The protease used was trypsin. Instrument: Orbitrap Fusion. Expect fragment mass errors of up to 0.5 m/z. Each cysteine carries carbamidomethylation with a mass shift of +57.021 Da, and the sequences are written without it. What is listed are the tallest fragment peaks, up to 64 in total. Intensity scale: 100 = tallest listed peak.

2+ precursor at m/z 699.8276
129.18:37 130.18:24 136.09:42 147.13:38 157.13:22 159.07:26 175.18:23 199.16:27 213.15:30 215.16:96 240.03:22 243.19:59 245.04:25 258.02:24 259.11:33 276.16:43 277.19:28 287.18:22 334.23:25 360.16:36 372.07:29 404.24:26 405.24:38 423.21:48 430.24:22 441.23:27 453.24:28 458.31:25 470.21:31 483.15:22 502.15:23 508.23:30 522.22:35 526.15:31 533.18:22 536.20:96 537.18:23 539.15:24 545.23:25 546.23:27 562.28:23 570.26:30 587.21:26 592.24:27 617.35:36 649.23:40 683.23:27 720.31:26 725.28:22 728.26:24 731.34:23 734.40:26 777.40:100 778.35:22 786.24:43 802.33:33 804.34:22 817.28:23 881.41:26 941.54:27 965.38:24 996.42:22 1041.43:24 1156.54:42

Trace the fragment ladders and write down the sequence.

The precursor has m/z 699.8276 and charge 2+, which gives a neutral mass of 1397.641 Da.

We read the y series from the C-terminus, starting from water plus a proton (19.018):
y1 147.13: +128.11 = K/Q
y2 276.16: +129.03 = E
y3 405.24: +129.08 = E
y4 536.20: +130.96 = M
y5 649.23: +113.03 = L/I
y6 720.31: +71.08 = A
y7 777.40: +57.09 = G
y9 1041.43: +264.03 = a gap that fits T + Y (order open)
y10 1156.54: +115.11 = D
Delta (MH+ - last y): 242.11 = a gap that fits E + L/I, or K/Q + N (order open)

These singly charged ions give only part of the sequence: (242.11 Da)D(264.03 Da)GALMEE(K/Q). Leu and Ile weigh the same, so both are written L.

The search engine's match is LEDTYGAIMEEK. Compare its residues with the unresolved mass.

Gap 242.11 -> LE (242.127)
Gap 264.03 -> TY (264.111)
Calculated mass 1397.638 Da; observed 1397.641 Da.

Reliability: confident
What each peak is:
129.18 y1-H2O
136.09 imm. Y
147.13 y1
215.16 a2
243.19 b2
276.16 y2
405.24 y3
441.23 b4-H2O
536.20 y4
537.18 y4 iso1
649.23 y5
720.31 y6
777.40 y7
778.35 y7 iso1
1041.43 y9
1156.54 y10